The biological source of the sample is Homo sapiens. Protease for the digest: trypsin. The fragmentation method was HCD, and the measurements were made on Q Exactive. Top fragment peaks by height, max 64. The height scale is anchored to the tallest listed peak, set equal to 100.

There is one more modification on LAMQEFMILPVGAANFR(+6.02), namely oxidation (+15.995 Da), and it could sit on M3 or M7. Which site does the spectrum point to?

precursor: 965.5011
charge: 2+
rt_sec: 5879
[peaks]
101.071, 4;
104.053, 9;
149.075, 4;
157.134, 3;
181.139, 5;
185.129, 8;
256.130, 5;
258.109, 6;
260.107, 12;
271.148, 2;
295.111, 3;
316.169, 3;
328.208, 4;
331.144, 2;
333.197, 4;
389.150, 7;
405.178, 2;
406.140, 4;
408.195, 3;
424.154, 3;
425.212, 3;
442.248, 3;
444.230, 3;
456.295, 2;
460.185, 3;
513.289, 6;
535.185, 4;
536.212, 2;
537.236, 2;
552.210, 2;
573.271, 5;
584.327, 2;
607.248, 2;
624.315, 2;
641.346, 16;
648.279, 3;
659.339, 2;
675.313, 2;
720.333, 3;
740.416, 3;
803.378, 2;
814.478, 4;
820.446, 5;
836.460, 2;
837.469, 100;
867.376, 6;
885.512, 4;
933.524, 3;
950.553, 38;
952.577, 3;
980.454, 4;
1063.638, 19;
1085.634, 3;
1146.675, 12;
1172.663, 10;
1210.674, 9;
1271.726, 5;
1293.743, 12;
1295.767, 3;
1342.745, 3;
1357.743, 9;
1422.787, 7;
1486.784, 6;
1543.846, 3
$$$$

The modification lies on M7, hence LAMQEFM(+15.99)ILPVGAANFR(+6.02). Ion evidence (y11 at 1210.674, y12 at 1357.743 and y13 at 1486.784) fits M7, not M3.

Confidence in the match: 99%
Ion assignments:
101.071,imm. Q
104.053,imm. M
157.134,a2
181.139,y1
185.129,b2
258.109,int. QE
260.107,int. MQ
295.111,int. FM(+15.99)
316.169,b3
328.208,y2
331.144,int. AMQ
389.150,int. MQE
405.178,int. QEF
408.195,int. FM(+15.99)I
424.154,int. EFM(+15.99)
442.248,y3
444.230,b4
460.185,int. AMQE
513.289,y4
537.236,int. EFM(+15.99)I
552.210,int. QEFM(+15.99)
573.271,b5
584.327,y5
624.315,y6-NH3
641.346,y6
720.333,b6
740.416,y7
803.378,b7-CH4SO
820.446,y8-NH3
837.469,y8
867.376,b7
933.524,y9-NH3
950.553,y9
980.454,b8
1063.638,y10
1146.675,y11-CH4SO
1210.674,y11
1293.743,y12-CH4SO
1357.743,y12
1422.787,y13-CH4SO
1486.784,y13